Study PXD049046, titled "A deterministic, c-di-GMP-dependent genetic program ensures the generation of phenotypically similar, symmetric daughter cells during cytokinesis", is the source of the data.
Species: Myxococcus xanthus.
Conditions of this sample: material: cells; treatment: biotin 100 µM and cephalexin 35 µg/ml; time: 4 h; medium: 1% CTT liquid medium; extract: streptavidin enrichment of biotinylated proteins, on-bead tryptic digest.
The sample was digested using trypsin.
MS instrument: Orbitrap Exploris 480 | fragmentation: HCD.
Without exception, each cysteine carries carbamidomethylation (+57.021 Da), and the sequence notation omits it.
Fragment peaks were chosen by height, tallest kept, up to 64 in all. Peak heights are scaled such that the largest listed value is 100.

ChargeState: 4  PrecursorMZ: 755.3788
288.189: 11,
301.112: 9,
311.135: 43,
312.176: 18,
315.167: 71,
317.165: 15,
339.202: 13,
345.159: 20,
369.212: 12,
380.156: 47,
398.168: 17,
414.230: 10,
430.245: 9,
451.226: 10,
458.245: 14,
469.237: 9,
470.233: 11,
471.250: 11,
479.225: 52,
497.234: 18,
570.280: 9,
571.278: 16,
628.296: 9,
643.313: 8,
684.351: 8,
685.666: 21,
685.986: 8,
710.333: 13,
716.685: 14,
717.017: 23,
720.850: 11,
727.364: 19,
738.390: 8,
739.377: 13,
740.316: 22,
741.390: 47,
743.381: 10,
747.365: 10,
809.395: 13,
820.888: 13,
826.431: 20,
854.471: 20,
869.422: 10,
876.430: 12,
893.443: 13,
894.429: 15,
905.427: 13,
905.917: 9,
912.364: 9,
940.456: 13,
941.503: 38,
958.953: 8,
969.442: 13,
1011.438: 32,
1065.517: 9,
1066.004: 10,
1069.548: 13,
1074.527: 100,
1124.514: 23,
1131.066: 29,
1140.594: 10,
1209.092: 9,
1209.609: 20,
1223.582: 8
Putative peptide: SNLVGMGVLPLQFEAGQDAQSLGLTGHEK with a sodium ion in place of a proton (+21.982 Da) (unlocalised)
Match probability: 0.90
Measured neutral mass: 3017.486 Da
Interpreted peaks: y4 470.23, y5 571.28, y6 684.35, y7 741.39, y8 854.47, y9 941.50, y10 1069.55, y11 1140.59, y14^2+ 720.85, y17^2+ 905.43, y18^2+ 969.44, y20^2+ 1074.53, y20^3+ 716.69, y21^2+ 1131.07, y23^2+ 1209.09, b3 315.17, b4 414.23, b5 471.25, y15-H2O^2+ 747.37, y20-H2O^2+ 1065.52, y20-NH3^2+ 1066.00, int(GQD) 301.11, int(PLQ) 339.20, int(VGMG) 345.16, y20^3+ 13C 717.02